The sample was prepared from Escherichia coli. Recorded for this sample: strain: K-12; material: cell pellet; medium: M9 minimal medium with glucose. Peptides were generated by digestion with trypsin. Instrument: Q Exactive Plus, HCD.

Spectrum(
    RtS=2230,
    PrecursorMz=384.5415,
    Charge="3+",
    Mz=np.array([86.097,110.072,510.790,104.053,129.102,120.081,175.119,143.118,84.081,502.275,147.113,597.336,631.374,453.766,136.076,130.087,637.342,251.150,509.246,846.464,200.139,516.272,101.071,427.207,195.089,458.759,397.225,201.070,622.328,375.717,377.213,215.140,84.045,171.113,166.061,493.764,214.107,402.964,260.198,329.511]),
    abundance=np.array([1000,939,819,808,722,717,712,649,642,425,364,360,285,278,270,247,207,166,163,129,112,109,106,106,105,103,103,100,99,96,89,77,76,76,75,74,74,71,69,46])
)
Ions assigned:
86.097 immonium L/I
104.053 immonium M
110.072 immonium H
175.119 y(1)
214.107 y(3)++
251.150 int LH
397.225 y(6)++
427.207 y(3)
453.766 y(7)++
502.275 y(8)-NH3++
510.790 y(8)++
637.342 y(5)
Peptide: MNIRPLHDR (prob. 0.99)
Modified residues: none | Molecular formula: C48H82N18O13S | Precursor mass error: -0.2 ppm | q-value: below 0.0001 | Protein: Co-chaperonin GroES (groES, P0A6G1) | Location: 1-9 | Organism: Escherichia coli